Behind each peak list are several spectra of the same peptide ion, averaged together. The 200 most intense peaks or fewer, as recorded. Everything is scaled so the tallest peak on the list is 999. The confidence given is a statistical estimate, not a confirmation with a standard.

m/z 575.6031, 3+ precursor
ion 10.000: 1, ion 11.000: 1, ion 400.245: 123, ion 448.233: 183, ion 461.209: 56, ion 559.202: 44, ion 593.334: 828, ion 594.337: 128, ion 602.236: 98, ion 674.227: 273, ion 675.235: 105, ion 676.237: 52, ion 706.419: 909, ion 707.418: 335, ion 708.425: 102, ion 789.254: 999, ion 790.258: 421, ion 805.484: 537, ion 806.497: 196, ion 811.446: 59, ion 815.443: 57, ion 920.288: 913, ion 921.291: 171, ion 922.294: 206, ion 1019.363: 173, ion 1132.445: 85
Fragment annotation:
559.20	b5
593.33	y4
594.34	y4 isotope
674.23	b6
675.24	b6 isotope
676.24	b6 2nd isotope
706.42	y5
707.42	y5 isotope
708.43	y5 2nd isotope
789.25	b7
790.26	b7 isotope
805.48	y6
806.50	y6 isotope
920.29	b8
921.29	b8 isotope
1019.36	b9
1132.45	b10
Hits: {"N[Deamidated]GRDDDDMVLWFLK": "90%"}
Calculated mass: 1723.7876 Da; Stretches of unproven order: N1-D5, W11-K14

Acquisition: Organism: Zea mays. Method used for fragmentation: CID.